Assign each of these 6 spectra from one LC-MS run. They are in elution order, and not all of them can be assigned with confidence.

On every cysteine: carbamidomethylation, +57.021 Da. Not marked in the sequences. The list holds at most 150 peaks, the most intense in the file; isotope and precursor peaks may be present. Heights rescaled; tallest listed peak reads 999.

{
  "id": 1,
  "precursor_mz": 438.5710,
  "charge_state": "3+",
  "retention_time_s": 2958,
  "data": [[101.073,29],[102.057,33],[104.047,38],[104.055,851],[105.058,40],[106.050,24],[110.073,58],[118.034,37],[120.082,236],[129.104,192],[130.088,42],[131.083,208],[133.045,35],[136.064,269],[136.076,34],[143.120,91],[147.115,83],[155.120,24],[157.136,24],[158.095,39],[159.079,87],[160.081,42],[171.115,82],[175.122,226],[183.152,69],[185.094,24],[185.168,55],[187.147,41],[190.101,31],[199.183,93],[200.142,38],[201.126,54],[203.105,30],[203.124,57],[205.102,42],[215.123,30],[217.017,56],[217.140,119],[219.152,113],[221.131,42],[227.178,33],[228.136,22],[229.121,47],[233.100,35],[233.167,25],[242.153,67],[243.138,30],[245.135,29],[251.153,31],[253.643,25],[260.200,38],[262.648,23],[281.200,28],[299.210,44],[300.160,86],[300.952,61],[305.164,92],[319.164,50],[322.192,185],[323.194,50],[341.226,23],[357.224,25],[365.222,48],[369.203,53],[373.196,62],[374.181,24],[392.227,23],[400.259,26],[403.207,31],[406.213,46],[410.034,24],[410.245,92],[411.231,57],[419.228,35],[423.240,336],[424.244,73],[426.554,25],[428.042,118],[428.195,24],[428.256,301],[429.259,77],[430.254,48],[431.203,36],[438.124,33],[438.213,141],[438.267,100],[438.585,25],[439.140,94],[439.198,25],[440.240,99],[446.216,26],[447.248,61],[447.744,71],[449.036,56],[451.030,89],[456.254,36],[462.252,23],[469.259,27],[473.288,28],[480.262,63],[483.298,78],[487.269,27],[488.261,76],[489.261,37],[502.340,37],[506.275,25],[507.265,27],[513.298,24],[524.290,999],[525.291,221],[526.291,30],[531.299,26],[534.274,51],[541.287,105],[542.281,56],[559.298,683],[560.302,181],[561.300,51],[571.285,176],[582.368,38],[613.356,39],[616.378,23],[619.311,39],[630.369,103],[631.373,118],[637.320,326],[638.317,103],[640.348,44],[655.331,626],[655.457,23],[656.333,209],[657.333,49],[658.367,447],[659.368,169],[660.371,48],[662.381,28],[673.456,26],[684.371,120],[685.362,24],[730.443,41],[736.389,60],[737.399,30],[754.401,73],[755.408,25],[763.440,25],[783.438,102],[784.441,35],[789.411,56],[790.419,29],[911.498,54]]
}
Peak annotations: 175.122 = y1 +R, 322.192 = y2 +F, 423.240 = y3 +T, 524.290 = y4 +T, 262.648 = y4(2+), 655.331 = y5 +M, 754.401 = y6 +V, 299.210 = b3 +KGL, 428.256 = b4 +E, 559.298 = b5 +M, 658.367 = b6 +V, 789.411 = b7 +M, 158.095 = y1-NH3, 305.164 = y2-NH3, 406.213 = y3-NH3, 506.275 = y4-H2O, 507.265 = y4-NH3, 253.643 = y4-H2O(2+), 637.320 = y5-H2O, 319.164 = y5-H2O(2+), 736.389 = y6-H2O, 281.200 = b3-H2O, 410.245 = b4-H2O, 411.231 = b4-NH3, 541.287 = b5-H2O, 400.259 = a4, 531.299 = a5, 630.369 = a6, 143.120 = int(GL-CO), 171.115 = int(GL), 185.094 = int(TT-H2O), 203.105 = int(TT), 205.102 = int(MT-CO), 233.100 = int(MT), 243.138 = int(LE), 300.160 = int(GLE), 374.181 = int(LEM), 431.203 = int(GLEM), 102.057 = imm. E, 104.055 = imm. M, 120.082 = imm. F, 105.058 = imm. M+i, 323.194 = y2+i, 424.244 = y3+i, 429.259 = b4+i, 525.291 = y4+i, 526.291 = y4+2i, 560.302 = b5+i, 631.373 = a6+i, 656.333 = y5+i, 657.333 = y5+2i, 659.368 = b6+i, 660.371 = b6+2i, 737.399 = y6-H2O+i, 755.408 = y6+i, 790.419 = b7+i
Assignment: KGLEMVMTTFR with an M+1 precursor
How sure: high
Modifications: none
Formula: C57H97N15O16S2
Explained intensity: 60%
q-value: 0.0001
Residues whose order the peaks leave open: K1-L3

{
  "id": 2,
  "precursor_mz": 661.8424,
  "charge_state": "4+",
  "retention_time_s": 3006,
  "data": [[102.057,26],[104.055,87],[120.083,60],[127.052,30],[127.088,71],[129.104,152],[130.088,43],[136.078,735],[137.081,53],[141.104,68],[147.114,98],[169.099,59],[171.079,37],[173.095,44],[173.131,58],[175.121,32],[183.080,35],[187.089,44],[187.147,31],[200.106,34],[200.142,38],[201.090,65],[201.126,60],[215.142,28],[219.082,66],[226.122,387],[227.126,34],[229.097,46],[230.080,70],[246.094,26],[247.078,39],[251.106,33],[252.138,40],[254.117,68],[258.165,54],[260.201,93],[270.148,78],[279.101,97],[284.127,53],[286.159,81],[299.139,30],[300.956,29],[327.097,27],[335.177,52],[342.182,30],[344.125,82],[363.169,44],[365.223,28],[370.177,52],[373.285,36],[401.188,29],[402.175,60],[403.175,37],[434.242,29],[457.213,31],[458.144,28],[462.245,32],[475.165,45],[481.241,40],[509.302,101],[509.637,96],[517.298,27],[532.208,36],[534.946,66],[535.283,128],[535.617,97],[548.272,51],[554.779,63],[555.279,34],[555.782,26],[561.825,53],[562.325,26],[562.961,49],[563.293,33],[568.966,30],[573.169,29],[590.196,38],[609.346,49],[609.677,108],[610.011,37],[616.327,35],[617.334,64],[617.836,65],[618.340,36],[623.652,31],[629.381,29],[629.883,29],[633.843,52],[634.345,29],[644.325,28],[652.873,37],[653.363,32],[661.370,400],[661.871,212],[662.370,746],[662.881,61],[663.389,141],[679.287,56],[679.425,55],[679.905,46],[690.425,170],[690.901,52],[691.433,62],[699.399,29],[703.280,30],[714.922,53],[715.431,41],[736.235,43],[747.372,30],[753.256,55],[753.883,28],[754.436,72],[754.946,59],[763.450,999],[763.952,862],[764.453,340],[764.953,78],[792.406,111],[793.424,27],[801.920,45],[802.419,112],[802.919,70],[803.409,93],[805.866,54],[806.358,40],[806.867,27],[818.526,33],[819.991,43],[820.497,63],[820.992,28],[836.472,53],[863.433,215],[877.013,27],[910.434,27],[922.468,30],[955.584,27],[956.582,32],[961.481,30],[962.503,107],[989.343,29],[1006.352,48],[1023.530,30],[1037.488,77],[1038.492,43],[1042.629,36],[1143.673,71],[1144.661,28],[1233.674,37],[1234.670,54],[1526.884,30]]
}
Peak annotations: 147.114 = y1 +K, 260.201 = y2 +I, 373.285 = y3 +L, 187.147 = y3(2+), 690.425 = y6 +PGY, 818.526 = y7 +K, 955.584 = y8 +H, 1143.673 = y10 +TS, 714.922 = y13(2+) +ATI, 763.450 = y14(2+) +P, 509.302 = y14(3+), 819.991 = y15(2+) +I, 877.013 = y16(2+) +N, 254.117 = b3 +N[Ammonia-loss]GV, 532.208 = b5 +YD, 129.104 = y1-H2O, 130.088 = y1-NH3, 754.436 = y14-H2O(2+), 989.343 = b9-NH3, 127.052 = a2, 226.122 = a3, 141.104 = int(PA-CO), 169.099 = int(PA), 173.095 = int(AT), 215.142 = int(TI), 219.082 = int(DM-CO), 229.097 = int(NN), 230.080 = int(DN), 247.078 = int(DM), 251.106 = int(YD-CO), 252.138 = int(PAT-H2O), 270.148 = int(PAT), 279.101 = int(YD), 342.182 = int(NNI), 344.125 = int(DNN), 475.165 = int(MDNN), 104.055 = imm. M, 136.078 = imm. Y, 137.081 = imm. Y+i, 227.126 = a3+i, 509.637 = y14(3+)+i, 691.433 = y6+i, 763.952 = y14(2+)+i, 764.453 = y14(2+)+2i, 764.953 = y14(2+)+3i, 820.497 = y15(2+)+i, 820.992 = y15(2+)+2i, 956.582 = y8+i
Assignment: N[Ammonia-loss]GVYDMDNNIPATITSHKPGYLIK
How sure: very low
Next best: NGVYDMDN[Ammonia-loss]NIPATITSHKPGYLIK - very low; NGVYDMDNN[Ammonia-loss]IPATITSHKPGYLIK - very low
The fragments leave the site open.

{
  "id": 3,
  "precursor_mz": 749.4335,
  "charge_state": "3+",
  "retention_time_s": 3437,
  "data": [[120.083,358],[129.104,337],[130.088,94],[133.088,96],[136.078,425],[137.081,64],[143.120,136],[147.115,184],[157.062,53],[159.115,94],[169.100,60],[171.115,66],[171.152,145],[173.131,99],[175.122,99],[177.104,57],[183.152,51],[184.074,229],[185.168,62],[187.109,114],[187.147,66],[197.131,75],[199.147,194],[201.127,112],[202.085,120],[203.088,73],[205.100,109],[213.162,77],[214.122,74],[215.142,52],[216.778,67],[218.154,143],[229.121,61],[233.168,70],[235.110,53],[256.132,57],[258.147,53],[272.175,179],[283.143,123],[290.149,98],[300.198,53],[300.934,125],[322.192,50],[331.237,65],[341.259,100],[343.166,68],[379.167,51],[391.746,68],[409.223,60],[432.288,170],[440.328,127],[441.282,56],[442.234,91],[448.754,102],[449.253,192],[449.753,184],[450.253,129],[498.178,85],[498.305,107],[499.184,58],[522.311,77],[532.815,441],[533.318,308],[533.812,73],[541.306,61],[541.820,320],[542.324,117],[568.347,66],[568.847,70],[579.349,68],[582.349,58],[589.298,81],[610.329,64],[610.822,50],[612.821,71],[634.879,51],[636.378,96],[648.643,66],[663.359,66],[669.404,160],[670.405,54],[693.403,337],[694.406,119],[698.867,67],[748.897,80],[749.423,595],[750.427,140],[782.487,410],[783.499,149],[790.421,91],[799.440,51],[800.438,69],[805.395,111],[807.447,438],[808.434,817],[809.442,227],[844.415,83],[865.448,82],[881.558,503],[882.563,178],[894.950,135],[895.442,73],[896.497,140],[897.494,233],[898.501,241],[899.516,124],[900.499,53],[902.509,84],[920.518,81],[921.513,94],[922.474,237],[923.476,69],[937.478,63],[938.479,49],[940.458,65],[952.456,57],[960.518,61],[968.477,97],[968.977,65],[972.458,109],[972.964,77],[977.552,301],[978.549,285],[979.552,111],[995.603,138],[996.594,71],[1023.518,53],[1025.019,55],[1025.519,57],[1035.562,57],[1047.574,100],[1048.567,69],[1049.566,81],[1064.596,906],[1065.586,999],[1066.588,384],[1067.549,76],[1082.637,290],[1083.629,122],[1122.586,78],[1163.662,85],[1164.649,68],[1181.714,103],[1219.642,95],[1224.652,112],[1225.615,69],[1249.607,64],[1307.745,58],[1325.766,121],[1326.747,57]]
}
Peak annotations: 147.115 = y1 +K, 218.154 = y2 +A, 331.237 = y3 +L, 432.288 = y4 +T, 636.378 = y6 +GF, 693.403 = y7 +G, 807.447 = y8 +N, 977.552 = y10 +GI, 1064.596 = y11 +S, 1163.662 = y12 +V, 341.259 = b3 +KLV, 440.328 = b4 +V, 669.404 = b6 +ND, 782.487 = b7 +L, 391.746 = b7(2+), 881.558 = b8 +V, 441.282 = b8(2+), 995.603 = b9 +N, 498.305 = b9(2+), 1082.637 = b10 +S, 541.820 = b10(2+), 1181.714 = b11 +V, 634.879 = b12(2+) +S, 1325.766 = b13 +G, 129.104 = y1-H2O, 130.088 = y1-NH3, 201.127 = y2-NH3, 790.421 = y8-NH3, 960.518 = y10-NH3, 1047.574 = y11-NH3, 532.815 = b10-H2O(2+), 582.349 = b11-H2O(2+), 1307.745 = b13-H2O, 898.501 = b18-H2O(2+), 143.120 = int(GI-CO), 159.115 = int(SV-CO), 169.100 = int(SV-H2O), 171.115 = int(GI), 171.152 = int(VV-CO), 177.104 = int(GF-CO), 184.074 = int(NS-H2O), 185.168 = int(LV-CO), 187.109 = int(SV), 187.147 = int(TL-CO), 197.131 = int(TL-H2O), 199.147 = int(VV), 202.085 = int(NS), 205.100 = int(GF), 213.162 = int(LV), 214.122 = int(VN), 215.142 = int(TL), 229.121 = int(DL), 258.147 = int(SGI), 343.166 = int(NDL), 442.234 = int(VNDL), 120.083 = imm. F, 533.318 = b10-H2O(2+)+i, 542.324 = b10(2+)+i, 670.405 = b6+i, 694.406 = y7+i, 882.563 = b8+i, 978.549 = y10+i, 979.552 = y10+2i
Assignment: KLVVNDLVNSVSGINGGFTLAK with an M+1 precursor
How sure: high
Modifications: none
Formula: C100H169N27O31
Explained intensity: 50%
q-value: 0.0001
Residues whose order the peaks leave open: K1-V3, N5-D6, G17-F18

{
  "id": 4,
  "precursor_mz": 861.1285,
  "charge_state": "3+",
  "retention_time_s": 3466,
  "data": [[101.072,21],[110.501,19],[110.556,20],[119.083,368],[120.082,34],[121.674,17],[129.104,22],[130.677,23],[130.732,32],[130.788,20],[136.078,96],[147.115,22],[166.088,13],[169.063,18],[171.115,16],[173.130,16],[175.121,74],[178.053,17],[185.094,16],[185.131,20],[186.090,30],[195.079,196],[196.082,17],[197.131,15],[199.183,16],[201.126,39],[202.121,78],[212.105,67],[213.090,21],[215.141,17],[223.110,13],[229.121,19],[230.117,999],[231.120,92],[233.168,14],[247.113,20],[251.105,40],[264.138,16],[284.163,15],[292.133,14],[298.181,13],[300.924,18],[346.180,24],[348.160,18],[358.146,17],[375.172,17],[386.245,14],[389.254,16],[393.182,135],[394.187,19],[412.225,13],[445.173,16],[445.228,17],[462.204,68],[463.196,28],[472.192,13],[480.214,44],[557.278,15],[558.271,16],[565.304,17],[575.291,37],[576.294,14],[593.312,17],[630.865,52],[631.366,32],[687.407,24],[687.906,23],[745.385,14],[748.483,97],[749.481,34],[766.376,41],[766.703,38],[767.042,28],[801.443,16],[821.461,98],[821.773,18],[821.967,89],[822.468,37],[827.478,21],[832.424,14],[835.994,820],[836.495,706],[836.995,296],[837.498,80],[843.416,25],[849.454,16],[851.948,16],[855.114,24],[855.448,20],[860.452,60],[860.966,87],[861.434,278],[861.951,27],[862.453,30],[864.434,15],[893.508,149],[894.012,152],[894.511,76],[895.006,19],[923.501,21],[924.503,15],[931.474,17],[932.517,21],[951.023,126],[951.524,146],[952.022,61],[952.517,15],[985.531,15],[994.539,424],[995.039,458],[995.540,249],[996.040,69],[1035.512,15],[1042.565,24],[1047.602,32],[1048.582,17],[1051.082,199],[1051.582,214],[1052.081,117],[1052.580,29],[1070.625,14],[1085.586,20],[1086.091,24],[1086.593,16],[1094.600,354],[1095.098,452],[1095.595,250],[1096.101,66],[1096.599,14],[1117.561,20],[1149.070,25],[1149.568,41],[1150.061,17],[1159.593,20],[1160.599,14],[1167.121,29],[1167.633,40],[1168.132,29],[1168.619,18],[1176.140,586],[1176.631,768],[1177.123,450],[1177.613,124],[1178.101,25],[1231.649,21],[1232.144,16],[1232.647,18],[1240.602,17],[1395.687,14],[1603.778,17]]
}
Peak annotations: 175.121 = y1 +R, 389.254 = y3 +TI, 748.483 = y6 +FIV, 1047.602 = y9 +PSD, 630.865 = y11(2+) +GR, 687.407 = y12(2+) +L, 835.994 = y15(2+) +PSL, 893.508 = y16(2+) +D, 951.023 = y17(2+) +D, 994.539 = y18(2+) +S, 1051.082 = y19(2+) +L, 1094.600 = y20(2+) +S, 1176.140 = y21(2+) +Y, 230.117 = b2 +TQ, 393.182 = b3 +Y, 480.214 = b4 +S, 827.478 = y15-NH3(2+), 985.531 = y18-H2O(2+), 1042.565 = y19-NH3(2+), 1085.586 = y20-H2O(2+), 1167.121 = y21-H2O(2+), 1231.649 = y22-NH3(2+), 212.105 = b2-H2O, 213.090 = b2-NH3, 375.172 = b3-H2O, 462.204 = b4-H2O, 575.291 = b5-H2O, 202.121 = a2, 855.114 = parent-NH3(3+), 171.115 = int(LG), 173.130 = int(SL-CO), 185.094 = int(PS), 197.131 = int(TI-H2O), 201.126 = int(SL), 215.141 = int(TI), 223.110 = int(YS-CO), 251.105 = int(YS), 264.138 = int(QY-CO), 292.133 = int(QY), 298.181 = int(PSL), 101.072 = imm. Q, 120.082 = imm. F, 136.078 = imm. Y, 231.120 = b2+i, 394.187 = b3+i, 576.294 = b5-H2O+i, 631.366 = y11(2+)+i, 687.906 = y12(2+)+i, 749.481 = y6+i, 836.495 = y15(2+)+i, 836.995 = y15(2+)+2i, 837.498 = y15(2+)+3i, 855.448 = parent-NH3(3+)+i, 894.012 = y16(2+)+i, 894.511 = y16(2+)+2i, 895.006 = y16(2+)+3i, 951.524 = y17(2+)+i, 952.022 = y17(2+)+2i, 952.517 = y17(2+)+3i, 995.039 = y18(2+)+i, 995.540 = y18(2+)+2i, 996.040 = y18(2+)+3i, 1051.582 = y19(2+)+i, 1052.081 = y19(2+)+2i, 1052.580 = y19(2+)+3i, 1086.091 = y20-H2O(2+)+i, 1086.593 = y20-H2O(2+)+2i, 1095.098 = y20(2+)+i, 1095.595 = y20(2+)+2i, 1096.101 = y20(2+)+3i, 1167.633 = y21-H2O(2+)+i, 1168.132 = y21-H2O(2+)+2i, 1176.631 = y21(2+)+i, 1177.123 = y21(2+)+2i, 1232.144 = y22-NH3(2+)+i, 1232.647 = y22-NH3(2+)+2i
Assignment: TQYSLSDDPSLLGRPSDFIVTIR with an M+1 precursor
How sure: high
Modifications: none
Formula: C114H182N30O38
Explained intensity: 79%
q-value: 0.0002
Residues whose order the peaks leave open: T1-Q2, P9-L11, G13-R14, P15-D17, F18-V20, T21-I22

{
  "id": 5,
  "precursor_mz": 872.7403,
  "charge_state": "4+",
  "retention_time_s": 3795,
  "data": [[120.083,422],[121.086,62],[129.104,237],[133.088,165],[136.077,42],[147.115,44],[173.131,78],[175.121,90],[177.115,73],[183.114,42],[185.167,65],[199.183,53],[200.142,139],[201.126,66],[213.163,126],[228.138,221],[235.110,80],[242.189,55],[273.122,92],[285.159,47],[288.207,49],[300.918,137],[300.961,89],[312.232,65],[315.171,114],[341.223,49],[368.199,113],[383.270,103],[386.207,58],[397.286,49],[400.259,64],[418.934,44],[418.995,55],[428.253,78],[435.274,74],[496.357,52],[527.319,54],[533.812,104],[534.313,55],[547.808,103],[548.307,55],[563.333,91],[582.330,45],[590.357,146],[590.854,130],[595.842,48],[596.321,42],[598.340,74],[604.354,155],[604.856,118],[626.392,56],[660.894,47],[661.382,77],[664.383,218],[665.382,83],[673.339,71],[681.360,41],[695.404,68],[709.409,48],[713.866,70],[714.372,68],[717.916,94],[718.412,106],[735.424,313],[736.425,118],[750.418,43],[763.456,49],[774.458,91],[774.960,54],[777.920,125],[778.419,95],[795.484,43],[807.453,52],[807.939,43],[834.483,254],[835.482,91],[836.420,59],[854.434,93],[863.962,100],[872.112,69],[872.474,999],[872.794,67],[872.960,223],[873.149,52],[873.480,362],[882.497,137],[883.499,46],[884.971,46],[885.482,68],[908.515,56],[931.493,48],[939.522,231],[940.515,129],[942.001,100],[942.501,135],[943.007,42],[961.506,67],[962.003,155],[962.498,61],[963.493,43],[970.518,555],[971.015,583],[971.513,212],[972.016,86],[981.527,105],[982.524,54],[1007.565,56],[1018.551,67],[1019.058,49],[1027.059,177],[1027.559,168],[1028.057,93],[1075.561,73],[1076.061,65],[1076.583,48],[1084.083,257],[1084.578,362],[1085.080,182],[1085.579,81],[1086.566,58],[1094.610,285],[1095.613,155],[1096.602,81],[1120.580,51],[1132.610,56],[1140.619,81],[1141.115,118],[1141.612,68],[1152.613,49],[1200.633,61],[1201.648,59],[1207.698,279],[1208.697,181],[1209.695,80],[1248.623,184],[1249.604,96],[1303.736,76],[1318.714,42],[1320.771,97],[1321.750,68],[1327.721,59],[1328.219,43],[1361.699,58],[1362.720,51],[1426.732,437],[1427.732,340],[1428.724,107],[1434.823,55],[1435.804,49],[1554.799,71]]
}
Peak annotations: 175.121 = y1 +R, 288.207 = y2 +L, 435.274 = y3 +F, 563.333 = y4 +Q, 664.383 = y5 +T, 735.424 = y6 +A, 882.497 = y7 +F, 939.522 = y8 +G, 1086.566 = y9 +F, 1200.633 = y10 +N, 1426.732 = y12 +PE, 713.866 = y12(2+), 1554.799 = y13 +K, 777.920 = y13(2+), 884.971 = y15(2+) +TI, 942.001 = y16(2+) +N, 970.518 = y17(2+) +G, 1027.059 = y18(2+) +L, 1084.083 = y19(2+) +N, 1140.619 = y20(2+) +I, 1362.720 = y24(2+), 201.126 = b2 +LS, 315.171 = b3 +N, 428.253 = b4 +I, 527.319 = b5 +V, 626.392 = b6 +V, 763.456 = b7 +H, 834.483 = b8 +A, 1094.610 = b10 +PY, 547.808 = b10(2+), 1207.698 = b11 +I, 604.354 = b11(2+), 1320.771 = b12 +I, 660.894 = b12(2+), 1434.823 = b13 +N, 717.916 = b13(2+), 774.458 = b14(2+) +L, 961.506 = y17-H2O(2+), 962.003 = y17-NH3(2+), 1018.551 = y18-NH3(2+), 1075.561 = y19-NH3(2+), 1318.714 = y23-NH3(2+), 183.114 = b2-H2O, 1076.583 = b10-H2O, 595.842 = b11-NH3(2+), 1303.736 = b12-NH3, 709.409 = b13-NH3(2+), 173.131 = a2, 400.259 = a4, 185.167 = int(IV-CO), 200.142 = int(NI-CO), 213.163 = int(IV), 228.138 = int(NI), 242.189 = int(IK), 273.122 = int(GNT), 285.159 = int(NLG), 312.232 = int(IVV), 341.223 = int(IIN), 386.207 = int(LGNT), 120.083 = imm. F, 136.077 = imm. Y, 121.086 = imm. F+i, 548.307 = b10(2+)+i, 604.856 = b11(2+)+i, 665.382 = y5+i, 714.372 = y12(2+)+i, 718.412 = b13(2+)+i, 736.425 = y6+i, 774.960 = b14(2+)+i, 778.419 = y13(2+)+i, 835.482 = b8+i, 883.499 = y7+i, 942.501 = y16(2+)+i, 943.007 = y16(2+)+2i, 962.498 = y17-NH3(2+)+i, 971.015 = y17(2+)+i, 971.513 = y17(2+)+2i, 972.016 = y17(2+)+3i, 1019.058 = y18-NH3(2+)+i, 1027.559 = y18(2+)+i, 1028.057 = y18(2+)+2i, 1076.061 = y19-NH3(2+)+i, 1084.578 = y19(2+)+i, 1085.080 = y19(2+)+2i, 1085.579 = y19(2+)+3i, 1095.613 = b10+i, 1141.115 = y20(2+)+i, 1141.612 = y20(2+)+2i, 1208.697 = b11+i, 1209.695 = b11+2i, 1427.732 = y12+i, 1428.724 = y12+2i
Assignment: LSNIVVHAPYIINLGNTIKPENFGFATQFLR with an M+1 precursor
How sure: high
Modifications: none
Formula: C163H252N42O43
Explained intensity: 66%
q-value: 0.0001
Residues whose order the peaks leave open: L1-S2, P9-Y10, T17-I18, P20-E21

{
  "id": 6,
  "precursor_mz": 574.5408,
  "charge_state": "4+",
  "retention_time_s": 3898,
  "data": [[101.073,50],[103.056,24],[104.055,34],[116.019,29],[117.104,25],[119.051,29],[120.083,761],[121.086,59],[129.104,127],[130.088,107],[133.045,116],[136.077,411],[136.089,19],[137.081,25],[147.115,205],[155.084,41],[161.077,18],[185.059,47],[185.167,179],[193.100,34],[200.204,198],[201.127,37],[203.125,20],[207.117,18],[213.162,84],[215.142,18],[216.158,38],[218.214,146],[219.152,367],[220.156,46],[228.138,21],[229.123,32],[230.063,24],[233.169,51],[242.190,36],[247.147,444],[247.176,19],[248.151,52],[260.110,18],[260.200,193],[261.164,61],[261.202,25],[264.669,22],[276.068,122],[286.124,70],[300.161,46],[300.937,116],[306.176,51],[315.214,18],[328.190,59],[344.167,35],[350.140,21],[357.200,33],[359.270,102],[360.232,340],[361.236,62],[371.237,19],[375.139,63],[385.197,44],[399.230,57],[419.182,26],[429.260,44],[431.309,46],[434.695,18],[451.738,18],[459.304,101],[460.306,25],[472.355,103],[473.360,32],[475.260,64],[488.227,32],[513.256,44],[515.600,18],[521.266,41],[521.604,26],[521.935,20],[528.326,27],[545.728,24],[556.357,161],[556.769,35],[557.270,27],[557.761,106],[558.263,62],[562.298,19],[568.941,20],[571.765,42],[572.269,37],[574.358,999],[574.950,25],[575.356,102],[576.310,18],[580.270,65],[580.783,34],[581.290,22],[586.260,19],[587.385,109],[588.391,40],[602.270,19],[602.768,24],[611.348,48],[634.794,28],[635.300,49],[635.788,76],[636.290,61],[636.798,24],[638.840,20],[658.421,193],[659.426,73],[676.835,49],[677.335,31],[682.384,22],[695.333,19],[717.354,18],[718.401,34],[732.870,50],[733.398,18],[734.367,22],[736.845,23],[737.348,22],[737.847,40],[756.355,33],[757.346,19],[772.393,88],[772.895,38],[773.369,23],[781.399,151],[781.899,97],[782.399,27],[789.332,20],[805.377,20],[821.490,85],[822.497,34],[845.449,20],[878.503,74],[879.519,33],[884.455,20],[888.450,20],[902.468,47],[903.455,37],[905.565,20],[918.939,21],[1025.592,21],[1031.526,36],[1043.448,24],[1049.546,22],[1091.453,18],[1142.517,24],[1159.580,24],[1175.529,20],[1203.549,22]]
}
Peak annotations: 147.115 = y1 +K, 260.200 = y2 +I, 359.270 = y3 +V, 472.355 = y4 +L, 611.348 = y5 +D[Cation:Al], 306.176 = y5(2+), 682.384 = y6 +A, 845.449 = y7 +Y, 902.468 = y8 +G, 451.738 = y8(2+), 1049.546 = y9 +F, 638.840 = y11(2+) +VQ, 732.870 = y13(2+) +GM, 781.399 = y14(2+) +P, 918.939 = y16(2+) +CD, 247.147 = b2 +VF, 360.232 = b3 +L, 459.304 = b4 +V, 734.367 = b6 +CD, 888.450 = b8 +PG, 129.104 = y1-H2O, 130.088 = y1-NH3, 242.190 = y2-H2O, 884.455 = y8-H2O, 1031.526 = y9-H2O, 1159.580 = y10-H2O, 580.783 = y10-NH3(2+), 772.393 = y14-H2O(2+), 219.152 = a2, 431.309 = a4, 155.084 = int(PG), 185.167 = int(LV-CO), 213.162 = int(LV), 228.138 = int(VQ), 233.169 = int(FL-CO), 260.110 = int(VC), 261.164 = int(FL), 276.068 = int(CD), 286.124 = int(PGM), 375.139 = int(VCD), 385.197 = int(PGMV), 488.227 = int(LVCD), 513.256 = int(PGMVQ), 101.073 = imm. Q, 104.055 = imm. M, 120.083 = imm. F, 133.045 = imm. C(cam), 136.077 = imm. Y, 121.086 = imm. F+i, 137.081 = imm. Y+i, 220.156 = a2+i, 248.151 = b2+i, 261.202 = y2+i, 361.236 = b3+i, 460.306 = b4+i, 473.360 = y4+i, 581.290 = y10-NH3(2+)+i, 772.895 = y14-H2O(2+)+i, 781.899 = y14(2+)+i, 782.399 = y14(2+)+2i
Assignment: VFLVCDPGMVQFGYADLVIK with an aluminium ion in place of three protons (+23.958 Da) (unlocalised)
How sure: fairly high

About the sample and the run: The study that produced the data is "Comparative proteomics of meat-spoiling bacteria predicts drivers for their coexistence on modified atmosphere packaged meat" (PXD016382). The proteins underwent trypsin digestion. Spectra from Q Exactive HF-X, fragmentation method HCD.